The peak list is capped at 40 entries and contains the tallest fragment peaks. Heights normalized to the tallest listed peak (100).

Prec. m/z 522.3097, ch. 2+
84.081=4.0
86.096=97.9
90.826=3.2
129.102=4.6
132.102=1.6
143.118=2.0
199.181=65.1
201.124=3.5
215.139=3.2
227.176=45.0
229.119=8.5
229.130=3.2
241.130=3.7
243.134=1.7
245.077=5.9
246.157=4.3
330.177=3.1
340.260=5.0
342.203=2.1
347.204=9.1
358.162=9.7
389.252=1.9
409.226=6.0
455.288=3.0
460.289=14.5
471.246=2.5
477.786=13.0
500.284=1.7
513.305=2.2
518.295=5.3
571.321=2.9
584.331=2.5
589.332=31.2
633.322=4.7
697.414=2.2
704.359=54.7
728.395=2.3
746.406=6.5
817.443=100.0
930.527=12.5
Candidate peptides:
- LLLDEITRA (very high)
Molecular formula: C46H82N12O15
Calculated mass: 1042.6023 Da
Bond coverage: 8 of 8
Protein: E3 ubiquitin-protein ligase RNF213 (RNF213, Q63HN8)
Protein positions: 2720-2728
Organism: Homo sapiens
Marked peaks: 246.157 y2 | 347.204 y3 | 460.289 y4 | 589.332 y5 | 704.359 y6 | 817.443 y7 | 409.226 y7^2+ | 930.527 y8 | 227.176 b2 | 340.260 b3 | 455.288 b4 | 584.331 b5 | 697.414 b6 | 477.786 b8^2+ | 229.130 y2-NH3 | 330.177 y3-NH3 | 571.321 y5-H2O | 199.181 a2 | 513.305 precursor-H2O^2+ | 201.124 int LD-CO | 215.139 int IT | 229.119 int LD | 243.134 int EI | 245.077 int DE | 342.203 int LLD | 358.162 int LDE | 471.246 int LLDE | 500.284 int EITR | 86.096 imm. L/I

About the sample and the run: Source species: Homo sapiens. Recorded for this sample: run type: fraction series; strain: SK-N-MC expressing HLA-A*02:01; material: cells; health: Ewing sarcoma; treatment: interferon gamma; dose: 100 IU/mL; time: 24 h; extract: HLA class I peptides (bb7.2 immunoprecipitation); fraction: 5. There was no protease digestion in this experiment. Spectra were recorded on Orbitrap Fusion using HCD fragmentation.